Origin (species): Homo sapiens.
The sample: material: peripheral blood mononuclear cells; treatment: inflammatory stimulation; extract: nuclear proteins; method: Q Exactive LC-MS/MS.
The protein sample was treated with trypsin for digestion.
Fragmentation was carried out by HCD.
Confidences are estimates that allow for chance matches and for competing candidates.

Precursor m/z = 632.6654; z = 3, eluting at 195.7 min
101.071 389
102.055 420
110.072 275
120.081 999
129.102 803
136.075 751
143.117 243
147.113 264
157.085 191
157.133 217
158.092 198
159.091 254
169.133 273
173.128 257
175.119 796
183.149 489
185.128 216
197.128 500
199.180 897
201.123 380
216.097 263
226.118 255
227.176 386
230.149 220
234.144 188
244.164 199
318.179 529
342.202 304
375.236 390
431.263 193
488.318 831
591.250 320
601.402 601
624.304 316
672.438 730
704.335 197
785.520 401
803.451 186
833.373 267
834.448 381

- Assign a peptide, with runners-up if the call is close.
  1. IIDYSQM[Oxidation]DELALLSLR, probability 0.99

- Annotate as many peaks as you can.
  175.119 → y(1)
375.236 → y(3)
488.318 → y(4)
601.402 → y(5)
672.438 → y(6)
785.520 → y(7)
227.176 → b(2)
342.202 → b(3)
158.092 → y(1)-NH3
199.180 → a(2)
101.071 → immonium Q
102.055 → immonium E
136.075 → immonium Y

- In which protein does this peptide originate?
  Protein RRP5 homolog (PDCD11, Q14690), residues 421 to 436.

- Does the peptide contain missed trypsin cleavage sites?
  It has none.

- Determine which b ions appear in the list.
  b2 and b3.